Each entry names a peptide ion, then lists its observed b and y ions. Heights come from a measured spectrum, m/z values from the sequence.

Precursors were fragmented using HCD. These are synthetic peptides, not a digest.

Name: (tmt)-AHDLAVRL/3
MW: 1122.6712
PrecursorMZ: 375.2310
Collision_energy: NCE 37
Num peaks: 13
219.6367 100 b2²⁺
277.1502 53 b3²⁺
288.2030 8 y2
301.2073 95 b1
333.6923 5 b4²⁺
369.2108 2 b5²⁺
387.2714 18 y3
412.2429 1 y7²⁺
438.2662 30 b2
458.3085 72 y4
553.2932 27 b3
571.3926 16 y5
686.4196 7 y6

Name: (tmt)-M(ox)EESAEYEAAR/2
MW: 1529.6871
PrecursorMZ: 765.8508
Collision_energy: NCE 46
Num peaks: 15
175.1190 100 y1
246.1561 12 y2
317.1932 55 y3
377.2056 4 b1
446.2358 8 y4
609.2991 32 y5
635.2908 3 b3
722.3228 6 b4
738.3417 5 y6
793.3599 4 b5
809.3788 16 y7
896.4108 22 y8
922.4025 9 b6
1025.4534 15 y9
1154.4960 14 y10

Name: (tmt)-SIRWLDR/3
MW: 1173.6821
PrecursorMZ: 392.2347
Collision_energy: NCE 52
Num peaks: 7
175.1190 100 y1
290.1459 15 y2
293.6974 10 b3²⁺
317.2022 67 b1
403.2299 14 y3
430.2863 9 b2
589.3093 6 y4

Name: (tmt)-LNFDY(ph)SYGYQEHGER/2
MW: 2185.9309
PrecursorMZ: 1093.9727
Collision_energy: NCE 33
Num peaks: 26
175.1190 53 y1
304.1616 5 y2
343.2543 71 b1
361.1830 30 y3
457.2972 48 b2
498.2419 71 y4
604.3656 13 b3
627.2845 14 y5
719.3926 100 b4
755.3431 15 y6
918.4064 11 y7
942.3956 4 b13²⁺
962.4222 18 b5
975.4279 34 y8
1006.9169 11 b14²⁺
1138.4912 13 y9
1212.5176 13 b7
1225.5232 18 y10
1269.5391 10 b8
1432.6024 7 b9
1468.5529 40 y11
1560.6609 8 b10
1583.5798 11 y12
1689.7035 16 b11
1730.6483 13 y13
1844.6912 16 y14

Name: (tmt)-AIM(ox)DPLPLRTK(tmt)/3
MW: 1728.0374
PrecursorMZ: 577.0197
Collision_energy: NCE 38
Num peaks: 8
301.2073 4 b1
376.2757 2 y1
414.2914 4 b2
422.2843 4 y5²⁺
477.3234 3 y2
527.3527 100 y7²⁺
676.3537 9 b4
843.5613 2 y5

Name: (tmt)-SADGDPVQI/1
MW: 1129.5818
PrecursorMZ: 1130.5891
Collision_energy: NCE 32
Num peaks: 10
260.1605 2 y2
317.2022 4 b1
388.2393 6 b2
456.2816 4 y4
503.2663 29 b3
560.2878 5 b4
675.3147 100 b5
772.3675 6 b6
871.4359 12 b7
999.4944 9 b8

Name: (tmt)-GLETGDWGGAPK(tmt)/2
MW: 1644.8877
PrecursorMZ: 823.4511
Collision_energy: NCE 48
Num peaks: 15
287.1917 84 b1
376.2757 32 y1
400.2757 42 b2
473.3285 100 y2
529.3184 54 b3
544.3656 6 y3
601.3871 7 y4
630.3660 14 b4
658.4086 11 y5
687.3875 12 b5
802.4144 63 b6
844.4879 7 y6
988.4937 5 b7
1045.5151 7 b8
1102.5366 8 b9

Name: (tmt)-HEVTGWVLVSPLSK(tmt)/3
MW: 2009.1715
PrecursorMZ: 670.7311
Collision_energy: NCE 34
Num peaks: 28
288.6996 1 y3²⁺
298.1737 4 b3²⁺
337.2259 34 y4²⁺
348.6975 2 b4²⁺
367.2291 3 b1
376.2757 18 y1
377.2083 10 b5²⁺
380.7419 13 y5²⁺
463.3078 45 y2
470.2479 85 b6²⁺
496.2717 5 b2
519.7822 91 b7²⁺
576.3242 20 b8²⁺
576.3918 13 y3
595.3401 10 b3
625.8584 2 b9²⁺
669.3744 2 b10²⁺
673.4446 100 y4
696.3878 7 b4
753.4092 27 b5
760.4766 69 y5
859.5450 20 y6
939.4886 29 b6
972.6291 7 y7
1038.5570 27 b7
1151.6411 13 b8
1250.7095 5 b9
1337.7415 2 b10

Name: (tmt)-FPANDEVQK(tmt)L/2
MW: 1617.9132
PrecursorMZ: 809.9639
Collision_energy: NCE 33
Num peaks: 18
377.2386 100 b1
474.2914 3 b2
489.3598 13 y2
545.3285 4 b3
617.4184 15 y3
621.8482 14 y9²⁺
659.3714 3 b4
716.4868 8 y4
744.4166 16 b9²⁺
774.3984 15 b5
845.5294 15 y5
903.4410 6 b6
960.5563 4 y6
1002.5094 4 b7
1074.5992 4 y7
1130.5680 4 b8
1145.6364 3 y8
1242.6891 42 y9

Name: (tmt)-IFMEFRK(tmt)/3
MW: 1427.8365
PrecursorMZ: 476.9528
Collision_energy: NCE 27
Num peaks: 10
340.2263 100 y3²⁺
343.2543 8 b1
376.2757 13 y1
470.2678 2 y5²⁺
490.3227 16 b2
527.2913 3 b6²⁺
543.8020 9 y6²⁺
621.3632 15 b3
750.4058 43 b4
897.4742 2 b5

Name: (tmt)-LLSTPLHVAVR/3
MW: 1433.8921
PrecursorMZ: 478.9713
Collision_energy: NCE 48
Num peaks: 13
175.1190 55 y1
274.1874 5 y2
291.1795 11 y5²⁺
343.2543 100 b1
345.2245 33 y3
444.2929 53 y4
456.3383 66 b2
543.3704 56 b3
581.3518 29 y5
644.4180 29 b4
694.4359 5 y6
791.4886 5 y7
854.5549 3 b6